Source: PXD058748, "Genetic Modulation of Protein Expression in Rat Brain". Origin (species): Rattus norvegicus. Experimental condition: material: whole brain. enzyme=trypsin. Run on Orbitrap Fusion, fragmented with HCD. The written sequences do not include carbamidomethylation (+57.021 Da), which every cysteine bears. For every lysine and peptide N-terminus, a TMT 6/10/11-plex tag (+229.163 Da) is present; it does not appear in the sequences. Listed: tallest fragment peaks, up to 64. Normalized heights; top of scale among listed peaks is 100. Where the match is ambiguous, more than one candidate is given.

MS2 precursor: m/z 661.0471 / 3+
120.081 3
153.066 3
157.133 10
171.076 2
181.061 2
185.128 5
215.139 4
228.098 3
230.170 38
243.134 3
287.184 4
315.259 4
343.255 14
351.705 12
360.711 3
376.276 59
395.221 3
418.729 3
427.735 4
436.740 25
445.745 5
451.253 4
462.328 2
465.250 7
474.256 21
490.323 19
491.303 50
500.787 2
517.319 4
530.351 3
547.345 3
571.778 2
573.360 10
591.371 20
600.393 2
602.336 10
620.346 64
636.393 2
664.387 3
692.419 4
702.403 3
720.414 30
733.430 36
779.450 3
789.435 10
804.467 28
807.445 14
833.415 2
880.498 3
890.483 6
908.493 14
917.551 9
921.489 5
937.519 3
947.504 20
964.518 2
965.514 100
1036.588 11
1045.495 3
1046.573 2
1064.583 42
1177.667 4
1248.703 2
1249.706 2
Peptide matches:
1) LFTESTGVLALEDK [very strong, 99%]
Modifications: only the fixed ones
Monoisotopic mass: 1980.1185 Da
Fragment matches:
120.081 3 immonium F
153.066 3 unassigned
157.133 10 int. LA-CO
171.076 2 unassigned
181.061 2 unassigned
185.128 5 int. LA
215.139 4 int. LE-CO
228.098 3 unassigned
230.170 38 intact tag
243.134 3 int. LE
287.184 4 unassigned
315.259 4 a1
343.255 14 b1
351.705 12 unassigned
360.711 3 unassigned
376.276 59 y1
395.221 3 unassigned
418.729 3 unassigned
427.735 4 unassigned
436.740 25 unassigned
445.745 5 unassigned
451.253 4 unassigned
462.328 2 a2
465.250 7 unassigned
474.256 21 unassigned
490.323 19 b2
491.303 50 y2
500.787 2 unassigned
517.319 4 unassigned
530.351 3 unassigned
547.345 3 unassigned
571.778 2 unassigned
573.360 10 b3-H2O
591.371 20 b3
600.393 2 unassigned
602.336 10 y3-H2O
620.346 64 y3
636.393 2 unassigned
664.387 3 unassigned
692.419 4 a4
702.403 3 b4-H2O
720.414 30 b4
733.430 36 y4
779.450 3 a5
789.435 10 b5-H2O
804.467 28 y5
807.445 14 b5
833.415 2 unassigned
880.498 3 a6
890.483 6 b6-H2O
908.493 14 b6
917.551 9 y6
921.489 5 unassigned
937.519 3 a7
947.504 20 b7-H2O
964.518 2 unassigned
965.514 100 b7
1036.588 11 a8
1045.495 3 unassigned
1046.573 2 b8-H2O
1064.583 42 b8
1177.667 4 b9
1248.703 2 b10
1249.706 2 b10 13C